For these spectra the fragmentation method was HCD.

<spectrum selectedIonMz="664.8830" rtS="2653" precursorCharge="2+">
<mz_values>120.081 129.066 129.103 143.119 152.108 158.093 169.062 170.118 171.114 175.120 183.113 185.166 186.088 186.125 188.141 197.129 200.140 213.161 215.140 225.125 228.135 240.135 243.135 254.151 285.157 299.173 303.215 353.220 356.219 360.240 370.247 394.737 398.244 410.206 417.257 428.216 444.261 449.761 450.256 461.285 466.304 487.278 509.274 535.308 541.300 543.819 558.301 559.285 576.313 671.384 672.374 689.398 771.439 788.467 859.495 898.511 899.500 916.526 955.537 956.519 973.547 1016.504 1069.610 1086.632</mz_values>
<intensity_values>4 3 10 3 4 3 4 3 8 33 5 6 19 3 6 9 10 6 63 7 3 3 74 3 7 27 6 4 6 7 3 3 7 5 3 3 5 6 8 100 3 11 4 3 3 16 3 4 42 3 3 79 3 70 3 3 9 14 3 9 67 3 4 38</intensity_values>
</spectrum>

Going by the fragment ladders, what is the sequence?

A neutral mass of 1327.751 Da follows from the precursor at m/z 664.8830 with charge 2+.

y ladder, starting at 19.018 for water plus a proton, read from the C-terminus:
y1 175.120: +156.102 = R
y2 303.215: +128.095 = K
y3 360.240: +57.025 = G
y4 461.285: +101.045 = T
y5 576.313: +115.028 = D
y6 689.398: +113.085 = L/I
y7 788.467: +99.069 = V
y8 916.526: +128.059 = Q
y9 973.547: +57.021 = G
y10 1086.632: +113.085 = L/I
Subtracting the last y ion from MH+: 242.13 = a gap that could be E + L/I, or K + N

b-ion series, N-terminus onward, starting at 1.007 (a proton):
b2 243.135: +242.128 = a gap that could be E + L/I, or K + N
b3 356.219: +113.084 = L/I
b5 541.300: +185.081 = a gap that could be A + N, or G + Q

Sequence with mass gaps: [242.128]LGQVLDTGKR. Leu and Ile weigh the same, so both are written L.

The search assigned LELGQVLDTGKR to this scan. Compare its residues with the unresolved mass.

The gap of 242.128 is LE, calculated 242.127.
The peptide's calculated mass is 1327.746 Da.

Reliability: 0.99
What each peak is: 143.119 internal LG-CO; 158.093 y(1)-NH3; 171.114 internal LG; 175.120 y(1); 185.166 internal VL-CO; 186.088 internal GQ; 186.125 internal GK; 200.140 internal QV-CO; 213.161 internal VL; 215.140 a(2); 225.125 b(2)-H2O; 228.135 internal QV; 243.135 b(2); 285.157 internal GQV; 299.173 internal LGQ; 303.215 y(2); 356.219 b(3); 360.240 y(3); 394.737 y(7)(2+); 398.244 internal LGQV; 428.216 internal ELGQ; 444.261 y(4)-NH3; 449.761 y(8)-H2O(2+); 450.256 y(8)-NH3(2+); 461.285 y(4); 487.278 y(9)(2+); 535.308 y(10)-NH3(2+); 541.300 b(5); 543.819 y(10)(2+); 558.301 y(5)-H2O; 559.285 y(5)-NH3; 576.313 y(5); 671.384 y(6)-H2O; 672.374 y(6)-NH3; 689.398 y(6); 771.439 y(7)-NH3; 788.467 y(7); 898.511 y(8)-H2O; 899.500 y(8)-NH3; 916.526 y(8); 955.537 y(9)-H2O; 956.519 y(9)-NH3; 973.547 y(9); 1069.610 y(10)-NH3; 1086.632 y(10)